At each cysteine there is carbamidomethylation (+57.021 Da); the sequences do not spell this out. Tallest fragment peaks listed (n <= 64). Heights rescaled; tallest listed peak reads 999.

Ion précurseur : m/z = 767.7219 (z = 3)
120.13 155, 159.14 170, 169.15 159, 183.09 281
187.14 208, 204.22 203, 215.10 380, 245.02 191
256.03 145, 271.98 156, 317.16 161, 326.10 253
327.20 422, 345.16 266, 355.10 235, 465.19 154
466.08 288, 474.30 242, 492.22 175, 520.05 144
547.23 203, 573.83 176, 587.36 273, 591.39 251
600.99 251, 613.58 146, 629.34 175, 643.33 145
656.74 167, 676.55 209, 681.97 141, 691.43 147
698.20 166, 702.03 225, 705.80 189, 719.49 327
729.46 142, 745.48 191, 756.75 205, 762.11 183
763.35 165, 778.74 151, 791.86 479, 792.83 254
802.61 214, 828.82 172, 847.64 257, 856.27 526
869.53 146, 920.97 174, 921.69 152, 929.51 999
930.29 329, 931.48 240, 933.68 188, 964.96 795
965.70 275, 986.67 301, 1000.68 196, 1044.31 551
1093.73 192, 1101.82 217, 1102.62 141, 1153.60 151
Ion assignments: 120.13 = imm(F), 204.22 = y2, 215.10 = b2, 317.16 = y3, 547.23 = y10++, 591.39 = b6, 681.97 = y12++, 719.49 = b7, 762.11 = precursor-H2O+++, 791.86 = y14++, 856.27 = y15++, 929.51 = y16++, 964.96 = y17++, 1000.68 = y18++, 1044.31 = y19++, 1093.73 = y10, 1101.82 = y20++
Suggested sequence: VDSAAFQGYRIPSNYDSLIGK
Estimated confidence: confident
PTMs: none; Elemental formula: C103H157N27O33; Calculated monoisotopic mass: 2300.1437 Da; Error: +0.1 ppm; Intensity explained: 38%; Cleavages seen: 11 of 20; Protein: Biotin carboxylase (accC, A0A1S1P342); Measured neutral mass: 2300.144 Da

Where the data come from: Organism: Methylorubrum extorquens PA1. The sample: strain: PA1; material: bacterial cells. The peptides result from digestion with trypsin. Data were collected with HCD fragmentation on Orbitrap Fusion. Expect fragment mass errors of up to 0.5 m/z.